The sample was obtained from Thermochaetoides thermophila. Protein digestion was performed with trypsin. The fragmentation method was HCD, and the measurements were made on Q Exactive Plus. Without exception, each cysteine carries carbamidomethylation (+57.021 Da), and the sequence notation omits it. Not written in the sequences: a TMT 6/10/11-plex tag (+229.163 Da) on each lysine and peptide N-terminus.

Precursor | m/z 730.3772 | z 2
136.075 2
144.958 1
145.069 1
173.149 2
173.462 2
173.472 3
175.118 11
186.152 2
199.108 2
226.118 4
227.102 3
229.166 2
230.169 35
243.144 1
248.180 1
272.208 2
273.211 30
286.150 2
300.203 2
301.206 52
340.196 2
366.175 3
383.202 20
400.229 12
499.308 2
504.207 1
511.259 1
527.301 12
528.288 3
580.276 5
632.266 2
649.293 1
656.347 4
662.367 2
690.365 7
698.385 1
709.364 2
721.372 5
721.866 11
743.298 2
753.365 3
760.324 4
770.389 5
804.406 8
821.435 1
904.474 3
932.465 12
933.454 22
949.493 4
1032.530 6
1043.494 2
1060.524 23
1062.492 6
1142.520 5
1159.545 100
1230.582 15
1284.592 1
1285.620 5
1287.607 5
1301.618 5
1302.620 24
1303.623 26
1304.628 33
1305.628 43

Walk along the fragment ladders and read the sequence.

The precursor ion (m/z 730.3772, charge 2+) has a neutral mass of 1458.740 Da.

We read the y series from the C-terminus, starting from water plus a proton (19.018):
y1 175.118: +156.100 = R
y3 400.229: +225.111 = a gap consistent with P + Q
y4 528.288: +128.059 = Q
y5 656.347: +128.059 = Q
y6 770.389: +114.042 = N
y7 933.454: +163.065 = Y
y8 1062.492: +129.038 = E
y9 1159.545: +97.053 = P
Remainder from the last y ion to MH+: 300.20 = A with the terminal +229.16

Reading the b ions from the N-terminus, with a proton (1.007) as the start:
b1 301.206: +300.199 = A with the terminal +229.16
b3 527.301: +226.095 = a gap consistent with E + P
b4 690.365: +163.064 = Y
b5 804.406: +114.041 = N
b6 932.465: +128.059 = Q
b7 1060.524: +128.059 = Q
Interval from the last b ion to the full peptide (MH+ less H2O): 381.21 = residues not identified by this step

From these steps alone: APEYNQQ(225.111 Da)R.

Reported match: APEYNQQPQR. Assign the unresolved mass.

PQ weighs 225.111, for the gap of 225.111.
Calculated mass 1458.742 Da; observed 1458.740 Da.

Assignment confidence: very high, 99%
Peak annotations: 175.12 = y1 +R, 400.23 = y3 +PQ, 528.29 = y4 +Q, 656.35 = y5 +Q, 770.39 = y6 +N, 933.45 = y7 +Y, 1062.49 = y8 +E, 1159.55 = y9 +P, 580.28 = y9(2+), 301.21 = b1 +A, 527.30 = b3 +PE, 690.37 = b4 +Y, 804.41 = b5 +N, 932.47 = b6 +Q, 1060.52 = b7 +Q, 286.15 = y2-NH3, 383.20 = y3-NH3, 511.26 = y4-NH3, 753.37 = y6-NH3, 1142.52 = y9-NH3, 1043.49 = b7-NH3, 273.21 = a1, 499.31 = a3, 662.37 = a4, 904.47 = a6, 1032.53 = a7, 721.37 = prec-H2O(2+), 721.87 = prec-NH3(2+), 199.11 = int PE-CO, 226.12 = int QP, 227.10 = int PE, 504.21 = int PEYN, 632.27 = int PEYNQ, 760.32 = int PEYNQQ, 136.08 = imm. Y, 230.17 = tag ion